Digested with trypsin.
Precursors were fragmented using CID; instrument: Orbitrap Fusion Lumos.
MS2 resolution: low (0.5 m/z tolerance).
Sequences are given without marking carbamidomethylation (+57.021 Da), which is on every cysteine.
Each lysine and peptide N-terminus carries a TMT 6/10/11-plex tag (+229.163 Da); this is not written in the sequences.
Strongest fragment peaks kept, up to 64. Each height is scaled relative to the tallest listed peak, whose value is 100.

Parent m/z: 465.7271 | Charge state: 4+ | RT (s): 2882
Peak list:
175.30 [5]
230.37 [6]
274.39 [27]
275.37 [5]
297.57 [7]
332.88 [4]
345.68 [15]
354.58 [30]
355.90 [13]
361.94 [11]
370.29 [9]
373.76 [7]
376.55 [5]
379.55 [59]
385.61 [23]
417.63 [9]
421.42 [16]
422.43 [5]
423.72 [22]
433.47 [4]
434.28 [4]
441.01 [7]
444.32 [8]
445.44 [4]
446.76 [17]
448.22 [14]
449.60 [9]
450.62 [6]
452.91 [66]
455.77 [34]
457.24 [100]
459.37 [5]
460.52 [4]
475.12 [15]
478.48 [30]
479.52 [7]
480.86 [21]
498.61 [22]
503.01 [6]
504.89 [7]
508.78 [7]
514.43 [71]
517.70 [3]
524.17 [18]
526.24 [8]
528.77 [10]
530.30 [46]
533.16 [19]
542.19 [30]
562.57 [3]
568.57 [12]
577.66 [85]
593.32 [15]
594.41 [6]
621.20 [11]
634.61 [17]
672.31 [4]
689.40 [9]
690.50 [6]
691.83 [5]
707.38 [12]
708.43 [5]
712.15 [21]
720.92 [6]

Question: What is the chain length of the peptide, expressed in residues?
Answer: 16 amino acid residues.

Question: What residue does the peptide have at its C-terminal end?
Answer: Arginine [R].

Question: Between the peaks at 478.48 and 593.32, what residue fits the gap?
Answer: The residue matching the gap of 114.84 is aspartate (D), residue mass 115.03.

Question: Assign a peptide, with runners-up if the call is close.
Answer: HSGPNSADSANDGFVR, firm

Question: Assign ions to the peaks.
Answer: 175.30 = y1; 274.39 = y2; 354.58 = y6(2+); 361.94 = b5(2+); 421.42 = y3; 422.43 = y3 iso1; 433.47 = y8(2+); 478.48 = y4; 479.52 = y4 iso1; 498.61 = b8(2+); 542.19 = b9(2+); 568.57 = b10-H2O(2+); 577.66 = b10(2+); 593.32 = y5; 594.41 = y5 iso1; 634.61 = b11(2+); 689.40 = y6-H2O; 707.38 = y6; 708.43 = y6 iso1

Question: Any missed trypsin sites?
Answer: Missed cleavages: none.

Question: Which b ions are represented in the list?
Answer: b5, b8, b9, b10 and b11.

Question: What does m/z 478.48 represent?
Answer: m/z 478.48: y4, the last 4 residues (GFVR), charge 1+.

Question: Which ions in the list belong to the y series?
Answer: y1, y2, y3, y4, y5, y6 and y8.